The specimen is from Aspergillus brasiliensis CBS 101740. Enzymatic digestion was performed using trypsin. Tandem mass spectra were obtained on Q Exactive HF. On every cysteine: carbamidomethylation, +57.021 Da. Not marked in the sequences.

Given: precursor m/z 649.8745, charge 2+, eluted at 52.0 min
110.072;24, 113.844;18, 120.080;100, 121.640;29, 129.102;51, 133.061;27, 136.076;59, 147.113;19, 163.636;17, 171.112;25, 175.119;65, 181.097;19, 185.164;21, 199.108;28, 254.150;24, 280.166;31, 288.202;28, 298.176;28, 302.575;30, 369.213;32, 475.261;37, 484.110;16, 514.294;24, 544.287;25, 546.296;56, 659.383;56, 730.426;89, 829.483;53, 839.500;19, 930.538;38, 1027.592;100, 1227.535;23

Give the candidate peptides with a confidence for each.
ASLPTVALAASAAR
Estimated probability: 0.99

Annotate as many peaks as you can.
171.112 [int(VA)], 175.119 [y1], 181.097 [int(PT-H2O)], 199.108 [int(PT)], 254.150 [b3-H2O], 280.166 [int(SLP-H2O)], 298.176 [int(SLP)], 369.213 [b4], 475.261 [y5], 514.294 [y11 2+], 546.296 [y6], 659.383 [y7], 730.426 [y8], 829.483 [y9], 930.538 [y10], 1027.592 [y11]

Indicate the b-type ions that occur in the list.
b4.

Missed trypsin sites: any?
Missed cleavages: none.

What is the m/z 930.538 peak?
You are looking at y10 at m/z 930.538, which corresponds to the last 10 residues (TVALAASAAR), charge 1+.